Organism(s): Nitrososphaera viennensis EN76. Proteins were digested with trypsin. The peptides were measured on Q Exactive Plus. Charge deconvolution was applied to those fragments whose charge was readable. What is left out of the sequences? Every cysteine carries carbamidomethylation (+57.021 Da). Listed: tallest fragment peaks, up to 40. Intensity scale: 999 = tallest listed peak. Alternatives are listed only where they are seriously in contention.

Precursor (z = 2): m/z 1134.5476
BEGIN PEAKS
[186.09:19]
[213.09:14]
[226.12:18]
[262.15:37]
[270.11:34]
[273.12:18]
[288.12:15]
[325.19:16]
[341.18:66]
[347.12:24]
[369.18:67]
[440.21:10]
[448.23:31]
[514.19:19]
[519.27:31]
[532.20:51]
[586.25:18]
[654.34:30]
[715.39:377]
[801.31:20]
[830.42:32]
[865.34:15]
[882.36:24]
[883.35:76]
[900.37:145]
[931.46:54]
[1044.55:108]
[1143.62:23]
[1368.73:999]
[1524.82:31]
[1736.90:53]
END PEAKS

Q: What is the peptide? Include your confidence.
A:
- ANSSGDPDGVPQVLTDPVAWSR (confidence 99%)

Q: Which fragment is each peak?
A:
262.15: y2
448.23: y3
519.27: y4
715.39: y6
830.42: y7
931.46: y8
1044.55: y9
1143.62: y10
1368.73: y12
1524.82: y14
1736.90: y16
186.09: b2
273.12: b3
532.20: b6
801.31: b9
900.37: b10
514.19: b6-H2O
882.36: b10-H2O
883.35: b10-NH3
213.09: int. DP
226.12: int. PQ
270.11: int. GDP
325.19: int. VPQ
347.12: int. SSGD
369.18: int. PDGV
654.34: int. PQVLTD

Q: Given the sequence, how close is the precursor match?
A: Taking 1134.5482 as the calculated m/z, the error equals -0.5 ppm.

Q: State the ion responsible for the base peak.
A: m/z 1368.73, ion y12, the last 12 residues (PQVLTDPVAWSR), charge 1+.

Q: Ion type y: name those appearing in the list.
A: y2, y3, y4, y6, y7, y8, y9, y10, y12, y14 and y16.

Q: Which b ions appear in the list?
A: b2, b3, b6, b9 and b10.